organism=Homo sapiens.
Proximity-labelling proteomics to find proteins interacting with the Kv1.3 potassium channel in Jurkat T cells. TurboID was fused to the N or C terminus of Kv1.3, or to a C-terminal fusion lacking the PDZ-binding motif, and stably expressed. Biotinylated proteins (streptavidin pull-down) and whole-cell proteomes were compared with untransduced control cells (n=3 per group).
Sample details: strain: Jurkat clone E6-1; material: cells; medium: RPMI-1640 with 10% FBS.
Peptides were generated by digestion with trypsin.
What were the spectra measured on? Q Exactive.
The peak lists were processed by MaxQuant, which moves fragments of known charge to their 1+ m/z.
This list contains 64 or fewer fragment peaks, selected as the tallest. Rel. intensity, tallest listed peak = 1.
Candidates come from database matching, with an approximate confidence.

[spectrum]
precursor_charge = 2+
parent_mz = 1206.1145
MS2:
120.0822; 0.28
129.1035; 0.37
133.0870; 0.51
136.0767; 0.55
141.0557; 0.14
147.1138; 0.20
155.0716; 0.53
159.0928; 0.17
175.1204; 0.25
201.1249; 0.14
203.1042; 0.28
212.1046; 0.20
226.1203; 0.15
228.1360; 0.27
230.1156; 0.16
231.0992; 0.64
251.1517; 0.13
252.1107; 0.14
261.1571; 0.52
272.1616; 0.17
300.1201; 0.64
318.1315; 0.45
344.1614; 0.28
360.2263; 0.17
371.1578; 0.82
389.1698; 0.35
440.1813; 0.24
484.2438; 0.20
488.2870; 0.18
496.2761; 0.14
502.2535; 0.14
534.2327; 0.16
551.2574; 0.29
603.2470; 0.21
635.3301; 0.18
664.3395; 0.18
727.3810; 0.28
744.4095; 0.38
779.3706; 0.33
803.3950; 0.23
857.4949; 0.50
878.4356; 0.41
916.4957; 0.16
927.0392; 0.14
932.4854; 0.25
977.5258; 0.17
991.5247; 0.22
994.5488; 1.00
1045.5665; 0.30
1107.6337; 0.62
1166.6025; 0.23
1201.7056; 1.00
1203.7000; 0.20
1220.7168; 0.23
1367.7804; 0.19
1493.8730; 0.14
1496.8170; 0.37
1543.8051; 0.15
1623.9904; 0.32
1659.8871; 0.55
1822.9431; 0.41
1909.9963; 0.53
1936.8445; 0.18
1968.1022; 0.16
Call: TESALSYYEFLLHIQQQVNK (0.99)
Modifications: none
Bond coverage: 17 of 19
Protein: Protein transport protein Sec24A (SEC24A, O95486)
Position in protein: 1074-1093
Marked peaks: immonium F (120.08), y1-H2O (129.10), immonium Y (136.08), y1 (147.11), LS internal (201.12), a2 (203.10), QV internal (228.14), b2 (231.10), LH internal (251.15), y2 (261.16), SAL internal (272.16), b3-H2O (300.12), b3 (318.13), y3 (360.23), b4-H2O (371.16), b4 (389.17), YEF internal (440.18), b5-H2O (484.24), y4 (488.29), b5 (502.25), YYEF internal (603.25), y6-NH3 (727.38), y6 (744.41), y7 (857.49), y8-NH3 (977.53), y8 (994.55), y9 (1107.63), y10-NH3 (1203.70), y10 (1220.72), y11 (1367.78), y12 (1496.82), y13 (1659.89), y14 (1822.94), y15 (1910.00)